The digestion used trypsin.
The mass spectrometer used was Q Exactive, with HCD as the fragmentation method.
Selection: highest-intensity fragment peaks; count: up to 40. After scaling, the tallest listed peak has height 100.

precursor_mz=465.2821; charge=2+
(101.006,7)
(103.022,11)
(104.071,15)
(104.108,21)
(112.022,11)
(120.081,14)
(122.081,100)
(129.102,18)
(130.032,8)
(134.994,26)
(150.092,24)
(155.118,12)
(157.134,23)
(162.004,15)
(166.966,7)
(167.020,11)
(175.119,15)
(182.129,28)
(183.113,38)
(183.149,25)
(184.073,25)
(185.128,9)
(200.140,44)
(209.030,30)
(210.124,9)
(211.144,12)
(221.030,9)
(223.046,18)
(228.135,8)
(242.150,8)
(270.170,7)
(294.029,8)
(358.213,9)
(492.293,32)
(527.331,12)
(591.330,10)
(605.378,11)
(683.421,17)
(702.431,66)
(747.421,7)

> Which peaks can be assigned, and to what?
y(1) 175.119; y(4) 492.293; y(5) 605.378; y(6) 702.431; b(2) 228.135; b(2)-H2O 210.124; a(2) 200.140; int. PIF 358.213; immonium F 120.081

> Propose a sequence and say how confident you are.
QVPIFIGR [very strong]

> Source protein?
Serpin domain-containing protein (BOX15_Mlig028955g2, A0A267GIZ5), residues 393 to 400; number of other genes with the same peptide: 1.